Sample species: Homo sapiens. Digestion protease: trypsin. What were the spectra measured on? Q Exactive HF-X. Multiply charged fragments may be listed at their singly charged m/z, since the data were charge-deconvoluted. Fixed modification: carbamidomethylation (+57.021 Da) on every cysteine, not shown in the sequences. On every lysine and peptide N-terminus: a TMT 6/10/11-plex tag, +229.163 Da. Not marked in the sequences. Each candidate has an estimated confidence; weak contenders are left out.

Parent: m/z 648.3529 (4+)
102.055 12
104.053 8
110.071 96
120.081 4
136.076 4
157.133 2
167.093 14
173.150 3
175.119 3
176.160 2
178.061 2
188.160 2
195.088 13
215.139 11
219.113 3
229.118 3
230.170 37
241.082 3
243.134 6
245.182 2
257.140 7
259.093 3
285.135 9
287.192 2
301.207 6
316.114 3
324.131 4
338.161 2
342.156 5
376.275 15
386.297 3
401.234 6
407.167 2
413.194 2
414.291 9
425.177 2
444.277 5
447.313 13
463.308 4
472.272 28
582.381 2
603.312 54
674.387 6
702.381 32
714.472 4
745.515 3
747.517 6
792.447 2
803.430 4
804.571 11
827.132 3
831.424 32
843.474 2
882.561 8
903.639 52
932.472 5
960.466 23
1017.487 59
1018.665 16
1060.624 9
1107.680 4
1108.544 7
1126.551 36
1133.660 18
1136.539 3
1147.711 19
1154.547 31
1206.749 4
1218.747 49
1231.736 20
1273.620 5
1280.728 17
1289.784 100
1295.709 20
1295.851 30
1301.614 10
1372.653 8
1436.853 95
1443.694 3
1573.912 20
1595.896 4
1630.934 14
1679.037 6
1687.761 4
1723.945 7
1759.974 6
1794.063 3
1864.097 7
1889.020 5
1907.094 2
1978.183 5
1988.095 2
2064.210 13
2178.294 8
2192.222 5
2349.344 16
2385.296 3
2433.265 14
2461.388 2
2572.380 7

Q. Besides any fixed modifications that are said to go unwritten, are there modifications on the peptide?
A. Modifications to report: none.

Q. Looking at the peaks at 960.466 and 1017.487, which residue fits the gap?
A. The gap is 57.021, which matches glycine (G), residue mass 57.021.

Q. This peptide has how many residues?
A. The peptide has 18 residues.

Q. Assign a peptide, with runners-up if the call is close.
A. GNAMVEEGHFAAEDVKAK
Confidence: firm, 99%
Next best: nothing close

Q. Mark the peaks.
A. 102.055 = immonium E | 104.053 = immonium M | 110.071 = immonium H | 120.081 = immonium F | 167.093 = int GH-CO | 195.088 = int GH | 219.113 = int FA | 229.118 = int VE | 230.170 = whole tag | 241.082 = int EE-H2O | 257.140 = int HF-CO | 259.093 = int EE | 285.135 = int HF | 287.192 = b1 | 316.114 = int EEG | 324.131 = int EGH | 342.156 = int GHF | 376.275 = y1 | 401.234 = b2 | 413.194 = int GHFA | 444.277 = a3 | 447.313 = y2 | 472.272 = b3 | 603.312 = b4 | 674.387 = a5 | 702.381 = b5 | 803.430 = a6 | 804.571 = y3 | 831.424 = b6 | 903.639 = y4 | 932.472 = a7 | 960.466 = b7 | 1017.487 = b8 | 1018.665 = y5 | 1126.551 = a9 | 1136.539 = b9-H2O | 1147.711 = y6 | 1154.547 = b9 | 1218.747 = y7 | 1273.620 = a10 | 1289.784 = y8 | 1301.614 = b10 | 1372.653 = b11 | 1436.853 = y9 | 1443.694 = b12 | 1573.912 = y10 | 1630.934 = y11 | 1687.761 = b14 | 1759.974 = y12 | 1889.020 = y13 | 1988.095 = y14

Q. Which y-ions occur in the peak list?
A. y1, y2, y3, y4, y5, y6, y7, y8, y9, y10, y11, y12, y13 and y14.

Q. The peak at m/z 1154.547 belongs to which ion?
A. m/z: 1154.547 | Ion: b9 | Description: the first 9 residues (GNAMVEEGH), charge 1+